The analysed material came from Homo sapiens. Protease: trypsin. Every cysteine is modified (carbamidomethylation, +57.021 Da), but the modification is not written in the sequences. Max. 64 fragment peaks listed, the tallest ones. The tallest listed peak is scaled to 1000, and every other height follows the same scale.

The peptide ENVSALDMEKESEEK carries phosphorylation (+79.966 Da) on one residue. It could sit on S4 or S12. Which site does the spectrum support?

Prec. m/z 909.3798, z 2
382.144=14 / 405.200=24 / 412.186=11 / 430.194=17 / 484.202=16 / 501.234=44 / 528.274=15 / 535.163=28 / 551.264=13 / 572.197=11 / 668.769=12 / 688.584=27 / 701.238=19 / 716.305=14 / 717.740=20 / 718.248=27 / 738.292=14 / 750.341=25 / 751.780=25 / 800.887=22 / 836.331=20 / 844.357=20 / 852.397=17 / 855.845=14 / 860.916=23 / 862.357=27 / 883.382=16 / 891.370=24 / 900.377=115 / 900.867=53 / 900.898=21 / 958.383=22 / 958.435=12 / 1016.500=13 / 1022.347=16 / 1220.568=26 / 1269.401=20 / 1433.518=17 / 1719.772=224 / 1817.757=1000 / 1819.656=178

The location is S12: ENVSALDMEKES[Phospho]EEK. Placement on S12 fits b5 at 501.234, y5 at 701.238 and y7 at 958.383; placement on S4 does not.

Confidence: 0.99
Matched peaks: 405.200: y3, 412.186: b4-H2O, 430.194: b4, 484.202: b5-NH3, 501.234: b5, 572.197: y4, 701.238: y5, 738.292: y12^2, 836.331: b14^2, 900.377: parent-H2O^2, 900.867: parent-NH3^2, 958.383: y7, 1817.757: parent